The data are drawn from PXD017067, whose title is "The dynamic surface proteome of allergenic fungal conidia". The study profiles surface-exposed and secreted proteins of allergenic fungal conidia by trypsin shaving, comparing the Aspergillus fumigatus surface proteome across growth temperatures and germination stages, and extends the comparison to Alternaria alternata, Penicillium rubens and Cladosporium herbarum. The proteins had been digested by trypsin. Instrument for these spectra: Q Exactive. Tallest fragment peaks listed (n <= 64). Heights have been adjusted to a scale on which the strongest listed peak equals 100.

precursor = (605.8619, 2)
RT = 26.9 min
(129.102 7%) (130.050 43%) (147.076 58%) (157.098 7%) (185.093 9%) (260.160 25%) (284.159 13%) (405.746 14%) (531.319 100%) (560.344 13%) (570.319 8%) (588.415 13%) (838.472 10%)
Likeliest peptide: SPVVKNNVIIQ
P(correct): 99%
Mods: none; Elemental formula: C54H95N15O16; Monoisotopic mass: 1209.7081 Da; Explained intensity: 51%; Protein match: Catalase B (catB, Q92405); Residues: 510-520; Precursor neutral mass: 1209.709 Da
Marked peaks: [(147.076, "y1 +Q"), (260.160, "y2 +I"), (185.093, "b2 +SP"), (284.159, "b3 +V"), (838.472, "b8"), (130.050, "y1-NH3"), (157.098, "a2")]